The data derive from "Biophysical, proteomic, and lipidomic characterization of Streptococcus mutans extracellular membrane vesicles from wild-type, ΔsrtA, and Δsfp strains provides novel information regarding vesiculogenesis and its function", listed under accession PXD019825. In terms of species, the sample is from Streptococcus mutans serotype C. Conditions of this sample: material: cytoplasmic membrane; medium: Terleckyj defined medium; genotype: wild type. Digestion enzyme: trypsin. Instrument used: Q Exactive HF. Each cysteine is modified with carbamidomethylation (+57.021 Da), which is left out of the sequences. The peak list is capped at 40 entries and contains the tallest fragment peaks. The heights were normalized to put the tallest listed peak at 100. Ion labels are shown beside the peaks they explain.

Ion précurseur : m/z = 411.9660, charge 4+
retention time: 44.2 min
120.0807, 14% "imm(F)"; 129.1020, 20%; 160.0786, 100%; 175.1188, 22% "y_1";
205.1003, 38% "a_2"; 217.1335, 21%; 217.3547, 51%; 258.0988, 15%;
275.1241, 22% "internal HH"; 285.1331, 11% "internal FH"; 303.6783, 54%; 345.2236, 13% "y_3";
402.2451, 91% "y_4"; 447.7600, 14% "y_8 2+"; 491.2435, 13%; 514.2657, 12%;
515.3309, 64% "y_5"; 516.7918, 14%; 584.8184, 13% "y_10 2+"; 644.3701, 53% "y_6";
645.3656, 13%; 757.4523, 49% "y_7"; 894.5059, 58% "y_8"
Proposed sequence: MTPFHHHLELGGLR
Confidence in the match: 0.99
Mods: none
Chemical formula: C74H113N23O18S
Precursor mass error: -0.3 ppm
Cleavages seen: 8 of 13
Source protein: Phospho-N-acetylmuramoyl-pentapeptide-transferase (mraY, Q8DVM4)
Residues: 292-305
Protein's organism: Streptococcus mutans
Order not fixed by the main ion series: M1-F4, G12-L13